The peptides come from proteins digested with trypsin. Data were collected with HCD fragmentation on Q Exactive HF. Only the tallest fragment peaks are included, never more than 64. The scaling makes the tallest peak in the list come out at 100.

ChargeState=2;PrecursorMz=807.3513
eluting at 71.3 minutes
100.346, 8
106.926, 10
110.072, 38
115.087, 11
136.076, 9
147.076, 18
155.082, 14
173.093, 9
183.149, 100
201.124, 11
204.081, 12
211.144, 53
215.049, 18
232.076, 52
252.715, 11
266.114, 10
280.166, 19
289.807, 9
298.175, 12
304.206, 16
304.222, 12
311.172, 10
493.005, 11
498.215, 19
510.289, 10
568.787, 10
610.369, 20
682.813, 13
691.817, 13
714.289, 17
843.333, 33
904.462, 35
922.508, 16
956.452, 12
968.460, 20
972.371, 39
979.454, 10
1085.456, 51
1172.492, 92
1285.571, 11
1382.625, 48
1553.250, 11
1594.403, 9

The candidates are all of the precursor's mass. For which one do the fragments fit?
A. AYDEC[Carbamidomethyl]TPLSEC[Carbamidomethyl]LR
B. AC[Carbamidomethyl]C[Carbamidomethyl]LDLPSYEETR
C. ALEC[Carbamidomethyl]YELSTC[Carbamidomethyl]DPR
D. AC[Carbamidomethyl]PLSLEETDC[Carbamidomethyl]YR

Final answer: D, AC[Carbamidomethyl]PLSLEETDC[Carbamidomethyl]YR. Matching the b and y ions to the spectrum gives 0 for A, 3 for B, 0 for C and 10 for D.

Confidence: 99%
Ions assigned: 136.076 imm Y; 183.149 PL-CO internal; 201.124 LS internal; 204.081 a(2); 211.144 PL internal; 232.076 b(2); 280.166 PLS-H2O internal; 298.175 PLS internal; 498.215 y(3); 682.813 y(11)-H2O^2; 691.817 y(11)^2; 714.289 y(5); 843.333 y(6); 972.371 y(7); 1085.456 y(8); 1172.492 y(9); 1285.571 y(10); 1382.625 y(11)